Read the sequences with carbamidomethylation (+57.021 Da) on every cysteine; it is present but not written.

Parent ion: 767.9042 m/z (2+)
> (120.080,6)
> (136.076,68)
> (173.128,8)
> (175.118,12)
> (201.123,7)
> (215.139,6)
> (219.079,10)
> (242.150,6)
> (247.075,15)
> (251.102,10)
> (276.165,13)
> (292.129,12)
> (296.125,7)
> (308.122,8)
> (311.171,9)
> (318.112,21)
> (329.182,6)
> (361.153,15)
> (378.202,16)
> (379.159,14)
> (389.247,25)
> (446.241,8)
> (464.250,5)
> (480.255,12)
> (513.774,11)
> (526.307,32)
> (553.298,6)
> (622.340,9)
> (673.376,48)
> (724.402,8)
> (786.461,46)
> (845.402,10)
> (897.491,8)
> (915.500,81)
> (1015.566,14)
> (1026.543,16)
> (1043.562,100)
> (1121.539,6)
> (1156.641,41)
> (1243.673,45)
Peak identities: {"y(8)": 1043.562, "y(7)": 915.500, "immonium Y": 136.076, "y(5)": 673.376, "y(6)": 786.461, "y(10)": 1243.673, "y(9)": 1156.641, "y(4)": 526.307, "y(3)": 389.247, "b(4)-H2O": 361.153, "b(4)": 379.159, "y(2)": 276.165, "y(1)": 175.118, "b(3)": 292.129, "y(8)-NH3^2": 513.774, "b(8)-NH3": 845.402, "int. YS": 251.102, "int. SLQ-H2O": 311.171, "y(10)^2": 622.340, "y(7)-H2O": 897.491, "int. SL-CO": 173.128, "int. GYS": 308.122, "int. SL": 201.123, "int. LT": 215.139, "immonium F": 120.080, "int. SLQ": 329.182, "int. LQ": 242.150}
Candidates, best first:
#1 AGYSLQELFHLTR, probability 99%
Theoretical neutral mass: 1533.7940 Da | Mass error: -0.1 ppm | Explained intensity: 82% | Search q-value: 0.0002 | Precursor neutral mass: 1533.794 Da | Order not shown by the fragments: A1-Y3

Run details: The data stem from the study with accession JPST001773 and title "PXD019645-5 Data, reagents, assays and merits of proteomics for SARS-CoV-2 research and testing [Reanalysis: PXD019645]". The digestion used trypsin. Data acquired on Orbitrap Fusion Lumos.